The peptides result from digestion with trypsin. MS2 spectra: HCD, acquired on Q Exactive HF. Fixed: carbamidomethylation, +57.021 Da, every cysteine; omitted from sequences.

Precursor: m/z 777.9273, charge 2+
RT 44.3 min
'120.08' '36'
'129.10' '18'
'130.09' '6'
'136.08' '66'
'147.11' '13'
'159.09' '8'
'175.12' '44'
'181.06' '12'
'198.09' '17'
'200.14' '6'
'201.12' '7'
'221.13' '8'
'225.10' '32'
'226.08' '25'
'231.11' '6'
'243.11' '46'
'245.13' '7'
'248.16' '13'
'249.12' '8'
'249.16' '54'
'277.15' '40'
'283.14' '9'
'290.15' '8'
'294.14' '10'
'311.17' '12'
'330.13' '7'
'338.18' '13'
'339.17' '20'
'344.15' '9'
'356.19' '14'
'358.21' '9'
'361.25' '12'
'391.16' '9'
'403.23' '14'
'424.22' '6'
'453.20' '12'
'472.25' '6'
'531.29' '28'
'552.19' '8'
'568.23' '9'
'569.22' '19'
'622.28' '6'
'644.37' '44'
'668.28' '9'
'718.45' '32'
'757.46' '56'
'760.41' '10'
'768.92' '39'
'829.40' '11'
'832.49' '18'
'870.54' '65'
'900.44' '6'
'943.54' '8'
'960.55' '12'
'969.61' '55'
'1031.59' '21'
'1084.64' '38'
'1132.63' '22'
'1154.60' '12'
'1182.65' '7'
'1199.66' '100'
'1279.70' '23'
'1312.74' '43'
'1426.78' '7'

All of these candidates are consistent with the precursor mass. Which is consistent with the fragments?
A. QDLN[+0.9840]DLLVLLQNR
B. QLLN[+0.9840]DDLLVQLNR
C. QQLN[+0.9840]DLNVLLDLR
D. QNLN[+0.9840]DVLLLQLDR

Answer: D (QNLN[+0.9840]DVLLLQLDR). Matched b and y ions stand at 2 for A, 2 for B, 3 for C and 14 for D.

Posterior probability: 99%
Peaks accounted for: y1 175.12, y2 290.15, y3 403.23, y4 531.29, y5 644.37, y6 757.46, y7 870.54, y8 969.61, y9 1084.64, y10 1199.66, y11 1312.74, y12 1426.78, b2 243.11, b3 356.19, y10-NH3 1182.65, b2-H2O 225.10, b2-NH3 226.08, b3-H2O 338.18, b3-NH3 339.17, b4-H2O 453.20, b5-H2O 568.23, b5-NH3 569.22, b6-NH3 668.28, precursor-H2O 2+ 768.92, int N[+0.9840]DV 330.13, int LN[+0.9840]D 344.15